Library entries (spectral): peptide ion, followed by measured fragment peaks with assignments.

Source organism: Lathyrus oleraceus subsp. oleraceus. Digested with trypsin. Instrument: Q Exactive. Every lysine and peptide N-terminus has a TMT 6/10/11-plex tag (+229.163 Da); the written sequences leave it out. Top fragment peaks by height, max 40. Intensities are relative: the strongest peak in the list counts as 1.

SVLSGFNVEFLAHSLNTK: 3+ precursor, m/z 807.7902
[934.520,1.000] (b7); [791.482,0.653] (y5); [673.408,0.610] (b5); [820.476,0.539] (b6); [120.081,0.522] (immonium F)
[110.072,0.510] (immonium H); [259.268,0.500]; [1033.589,0.481] (b8); [1162.631,0.478] (b9); [257.262,0.467]
[255.256,0.466]; [253.248,0.444]; [230.170,0.409] (tag ion); [591.366,0.357] (y3); [529.355,0.356] (b3)
[704.451,0.283] (y4); [928.541,0.281] (y6); [416.270,0.281] (b2); [616.386,0.279] (b4); [477.324,0.222] (y2)
[376.275,0.213] (y1); [317.202,0.183] (b1); [1309.700,0.163] (b10); [655.397,0.135] (b5-H2O); [999.579,0.135] (y7)
[209.103,0.134] (AH internal); [225.098,0.124] (HS internal); [910.527,0.109] (y6-H2O); [388.276,0.107] (a2); [906.525,0.087] (a7)
[1005.593,0.087] (a8); [262.119,0.080] (FN internal); [598.375,0.073] (b4-H2O); [1422.784,0.062] (b11); [181.109,0.061] (AH-CO internal)
[774.464,0.052]; [186.124,0.051]; [1493.824,0.049] (b12); [229.118,0.049] (VE internal); [916.506,0.048] (b7-H2O)
Confidence in the match: secure